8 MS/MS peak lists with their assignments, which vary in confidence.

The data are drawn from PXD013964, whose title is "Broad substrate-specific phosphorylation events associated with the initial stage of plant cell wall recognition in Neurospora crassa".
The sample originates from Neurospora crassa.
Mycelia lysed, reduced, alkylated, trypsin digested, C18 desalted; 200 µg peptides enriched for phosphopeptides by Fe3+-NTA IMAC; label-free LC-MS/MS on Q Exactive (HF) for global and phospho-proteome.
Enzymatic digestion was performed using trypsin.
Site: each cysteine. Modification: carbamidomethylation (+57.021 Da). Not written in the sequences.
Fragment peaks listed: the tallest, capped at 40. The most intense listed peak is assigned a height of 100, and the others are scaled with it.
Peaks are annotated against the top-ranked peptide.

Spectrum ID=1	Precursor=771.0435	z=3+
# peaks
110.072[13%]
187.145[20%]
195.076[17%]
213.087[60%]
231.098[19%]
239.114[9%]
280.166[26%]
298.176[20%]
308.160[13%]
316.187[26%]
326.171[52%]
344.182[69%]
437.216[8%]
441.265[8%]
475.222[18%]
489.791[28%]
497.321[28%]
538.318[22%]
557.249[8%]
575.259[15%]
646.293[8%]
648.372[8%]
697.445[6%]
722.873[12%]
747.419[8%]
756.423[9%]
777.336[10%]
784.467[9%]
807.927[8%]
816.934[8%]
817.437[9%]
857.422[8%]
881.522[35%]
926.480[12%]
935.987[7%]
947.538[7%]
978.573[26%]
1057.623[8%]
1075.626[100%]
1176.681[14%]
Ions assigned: 497.32 (y4) | 784.47 (y7 +STV) | 881.52 (y8 +P) | 441.27 (y8++) | 978.57 (y9 +P) | 489.79 (y9++) | 1075.63 (y10 +P) | 538.32 (y10++) | 1176.68 (y11 +T) | 756.42 (y14++ +PTH) | 231.10 (b2 +[+42.0106]-ST) | 344.18 (b3 +I) | 475.22 (b4 +M) | 1057.62 (y10-H2O) | 648.37 (y12-H2O++) | 747.42 (y14-H2O++) | 213.09 (b2-H2O) | 326.17 (b3-H2O) | 316.19 (a3) | 239.11 (TH internal) | 280.17 (TVP-H2O internal) | 298.18 (TVP internal) | 437.22 (PTHT internal) | 110.07 (imm(H))
Peptide: [+42.0106]-STIMASS[+79.9663]PTHTPPPSTVPRPK, 70%; else [+42.0106]-STIMAS[+79.9663]SPTHTPPPSTVPRPK, 10%; else [+42.0106]-STIMASSPT[+79.9663]HTPPPSTVPRPK, 10%; else [+42.0106]-STIMASSPTHT[+79.9663]PPPSTVPRPK, 5%

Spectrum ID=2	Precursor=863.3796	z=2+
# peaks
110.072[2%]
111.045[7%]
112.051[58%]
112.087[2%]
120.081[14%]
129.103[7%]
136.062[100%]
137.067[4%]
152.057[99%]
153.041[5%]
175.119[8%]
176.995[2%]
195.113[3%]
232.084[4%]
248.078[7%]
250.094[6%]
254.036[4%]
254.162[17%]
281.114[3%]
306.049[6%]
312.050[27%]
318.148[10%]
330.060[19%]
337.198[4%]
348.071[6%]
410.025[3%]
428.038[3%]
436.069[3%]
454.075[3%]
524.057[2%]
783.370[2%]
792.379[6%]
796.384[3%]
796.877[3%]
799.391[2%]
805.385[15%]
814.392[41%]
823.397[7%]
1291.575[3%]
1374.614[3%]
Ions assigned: 175.12 (y1 +R) | 1291.58 (y13) | 254.16 (b2 +RP) | 1374.61 (y14-H3PO4) | 337.20 (b3-H3PO4) | 814.39 (parent-H3PO4++) | 112.09 (imm(R-NH3))
Peptide: RPT[+79.9663]TTSSYTSSGSASR, 50%

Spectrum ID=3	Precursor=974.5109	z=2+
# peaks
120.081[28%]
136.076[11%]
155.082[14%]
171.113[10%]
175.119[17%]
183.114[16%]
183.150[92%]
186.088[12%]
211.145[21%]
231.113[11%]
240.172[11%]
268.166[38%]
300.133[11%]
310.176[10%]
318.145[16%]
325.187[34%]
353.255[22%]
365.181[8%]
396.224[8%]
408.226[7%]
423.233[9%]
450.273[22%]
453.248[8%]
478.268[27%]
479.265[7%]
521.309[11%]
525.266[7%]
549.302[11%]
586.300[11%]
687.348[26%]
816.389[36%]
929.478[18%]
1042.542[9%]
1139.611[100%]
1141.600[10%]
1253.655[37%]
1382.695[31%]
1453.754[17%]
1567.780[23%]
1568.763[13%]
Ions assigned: 175.12 (y1 +R) | 423.23 (y3 +FT) | 586.30 (y4 +Y) | 687.35 (y5 +T) | 816.39 (y6 +E) | 929.48 (y7 +I) | 1139.61 (y9 +PL) | 1253.66 (y10 +N) | 1382.70 (y11 +E) | 1567.78 (y13 +NA) | 171.11 (b2 +LG) | 268.17 (b3 +P) | 478.27 (b5-NH3) | 549.30 (b6-NH3) | 240.17 (a3) | 155.08 (GP internal) | 183.15 (PI-CO internal) | 186.09 (NA internal) | 211.15 (PI internal) | 325.19 (PIN internal) | 396.22 (PINA internal) | 525.27 (PINAE internal) | 120.08 (imm(F)) | 136.08 (imm(Y))
Peptide: LGPINAENPLIETYFTR, 99%
Mods: none
Cleavages seen: 12 of 16

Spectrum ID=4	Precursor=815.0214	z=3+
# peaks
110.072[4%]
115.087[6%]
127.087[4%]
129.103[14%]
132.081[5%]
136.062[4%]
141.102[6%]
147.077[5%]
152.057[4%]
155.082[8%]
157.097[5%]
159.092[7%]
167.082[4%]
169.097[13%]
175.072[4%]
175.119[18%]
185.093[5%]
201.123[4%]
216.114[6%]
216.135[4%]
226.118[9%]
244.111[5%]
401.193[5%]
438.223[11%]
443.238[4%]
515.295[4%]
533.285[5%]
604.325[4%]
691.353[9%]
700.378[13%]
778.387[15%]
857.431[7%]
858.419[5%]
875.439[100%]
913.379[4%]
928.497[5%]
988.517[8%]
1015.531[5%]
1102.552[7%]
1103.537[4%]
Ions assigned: 175.12 (y1 +R) | 533.29 (y4 +TWA) | 604.33 (y5 +A) | 691.35 (y6 +S) | 778.39 (y7 +S) | 875.44 (y8 +P) | 438.22 (y8++) | 988.52 (y9 +L) | 175.07 (b2 +SS) | 857.43 (y8-H2O) | 858.42 (y8-NH3) | 147.08 (a2) | 127.09 (GP-CO internal) | 141.10 (PA-CO internal) | 155.08 (GP internal) | 157.10 (PS-CO internal) | 167.08 (PS-H2O internal) | 169.10 (PA internal) | 185.09 (PS internal) | 216.14 (SK internal) | 226.12 (GPA internal) | 159.09 (imm(W))
Peptide: SSSKEES[+79.9663]ENGDGPALPSSATWAR, 65%; else SSS[+79.9663]KEESENGDGPALPSSATWAR, 20%

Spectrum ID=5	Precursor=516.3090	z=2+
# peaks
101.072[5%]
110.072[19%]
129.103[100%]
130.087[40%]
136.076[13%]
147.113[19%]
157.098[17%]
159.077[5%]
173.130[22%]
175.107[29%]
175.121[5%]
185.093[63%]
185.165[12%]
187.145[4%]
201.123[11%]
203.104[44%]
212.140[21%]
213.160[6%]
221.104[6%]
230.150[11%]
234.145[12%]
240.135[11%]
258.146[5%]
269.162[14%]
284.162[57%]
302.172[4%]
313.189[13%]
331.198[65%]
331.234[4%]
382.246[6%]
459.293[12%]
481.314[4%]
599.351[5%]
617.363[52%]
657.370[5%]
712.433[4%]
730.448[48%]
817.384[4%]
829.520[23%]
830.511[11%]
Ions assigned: 147.11 (y1 +K) | 234.15 (y2 +S) | 331.20 (y3 +P) | 459.29 (y4 +K) | 617.36 (y6 +GT) | 730.45 (y7 +L) | 829.52 (y8 +V) | 203.10 (b2 +TT) | 302.17 (b3 +V) | 129.10 (y1-H2O) | 130.09 (y1-NH3) | 313.19 (y3-H2O) | 599.35 (y6-H2O) | 712.43 (y7-H2O) | 185.09 (b2-H2O) | 284.16 (b3-H2O) | 175.11 (a2) | 159.08 (GT internal) | 173.13 (TV-CO internal) | 185.17 (VL-CO internal) | 201.12 (TV internal) | 212.14 (TK-H2O internal) | 213.16 (VL internal) | 230.15 (TK internal)
Peptide: TTVLGTKPSK, 99%
Mods: none
Cleavages seen: 7 of 9

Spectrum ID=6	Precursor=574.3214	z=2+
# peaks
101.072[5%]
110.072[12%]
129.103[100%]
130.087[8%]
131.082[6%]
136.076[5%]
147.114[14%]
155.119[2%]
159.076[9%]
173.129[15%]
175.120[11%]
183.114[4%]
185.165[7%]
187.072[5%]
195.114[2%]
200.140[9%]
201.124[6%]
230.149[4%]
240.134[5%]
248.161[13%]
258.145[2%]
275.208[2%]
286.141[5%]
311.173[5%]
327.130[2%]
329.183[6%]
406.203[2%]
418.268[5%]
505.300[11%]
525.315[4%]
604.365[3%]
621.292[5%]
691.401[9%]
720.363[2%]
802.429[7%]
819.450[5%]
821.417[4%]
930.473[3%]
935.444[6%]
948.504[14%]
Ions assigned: 147.11 (y1 +K) | 248.16 (y2 +T) | 418.27 (y4 +GL) | 505.30 (y5 +S) | 604.37 (y6 +V) | 691.40 (y7 +S) | 948.50 (y9 +EQ) | 200.14 (b2 +AK) | 329.18 (b3 +E) | 129.10 (y1-H2O) | 130.09 (y1-NH3) | 230.15 (y2-H2O) | 802.43 (y8-NH3) | 183.11 (b2-NH3) | 311.17 (b3-H2O) | 240.13 (SGL-H2O internal) | 258.15 (SGL internal) | 101.07 (imm(Q))
Peptide: AKEQSVSGLTK, 99%
Mods: none
Cleavages seen: 8 of 10

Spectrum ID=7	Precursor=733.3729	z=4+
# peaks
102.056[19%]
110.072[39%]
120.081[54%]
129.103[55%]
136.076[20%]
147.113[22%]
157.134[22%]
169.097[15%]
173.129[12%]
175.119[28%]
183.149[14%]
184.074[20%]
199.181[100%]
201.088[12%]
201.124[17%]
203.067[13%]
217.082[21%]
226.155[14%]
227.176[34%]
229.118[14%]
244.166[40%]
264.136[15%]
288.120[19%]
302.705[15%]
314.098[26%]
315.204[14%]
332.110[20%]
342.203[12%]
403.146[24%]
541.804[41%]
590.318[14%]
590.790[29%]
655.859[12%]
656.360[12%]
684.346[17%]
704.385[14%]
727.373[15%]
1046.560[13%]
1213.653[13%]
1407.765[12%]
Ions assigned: 147.11 (y1 +K) | 244.17 (y2 +P) | 590.32 (y6) | 727.37 (y7 +H) | 1213.65 (y11) | 655.86 (y12++ +P) | 1407.77 (y13 +P) | 704.39 (y13++) | 227.18 (b2 +IL) | 342.20 (b3 +D) | 129.10 (y1-H2O) | 226.16 (y2-H2O) | 199.18 (a2) | 288.12 (SEA internal) | 314.10 (DSE-H2O internal) | 332.11 (DSE internal) | 403.15 (DSEA internal) | 102.06 (imm(E)) | 110.07 (imm(H)) | 136.08 (imm(Y)) | 656.36 (y12++ 13C)
Peptide: ILDSEALSGDARKS[+79.9663]PPPILYHTSGTPK, 50%; else ILDSEALS[+79.9663]GDARKSPPPILYHTSGTPK, 20%; else ILDS[+79.9663]EALSGDARKSPPPILYHTSGTPK, 20%

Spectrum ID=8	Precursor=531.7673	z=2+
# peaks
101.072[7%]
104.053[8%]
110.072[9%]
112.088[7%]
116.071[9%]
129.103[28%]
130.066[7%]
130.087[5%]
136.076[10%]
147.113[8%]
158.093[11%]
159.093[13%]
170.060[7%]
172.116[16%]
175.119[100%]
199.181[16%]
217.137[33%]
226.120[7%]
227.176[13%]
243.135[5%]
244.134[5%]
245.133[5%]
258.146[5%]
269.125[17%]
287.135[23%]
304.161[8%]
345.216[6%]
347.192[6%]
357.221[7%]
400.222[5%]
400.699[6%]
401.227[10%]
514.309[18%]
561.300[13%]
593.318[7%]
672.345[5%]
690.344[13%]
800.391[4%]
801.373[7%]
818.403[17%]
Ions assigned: 175.12 (y1 +R) | 304.16 (y2 +E) | 561.30 (y5 +GTV) | 690.34 (y6 +E) | 818.40 (y7 +Q) | 245.13 (b2 +MI) | 158.09 (y1-NH3) | 287.14 (y2-NH3) | 800.39 (y7-H2O) | 801.37 (y7-NH3) | 400.70 (y7-H2O++) | 217.14 (a2) | 258.15 (GTV internal) | 101.07 (imm(Q)) | 104.05 (imm(M)) | 112.09 (imm(R-NH3))
Peptide: MIQEGTVER, 99%
Mods: none
Cleavages seen: 5 of 8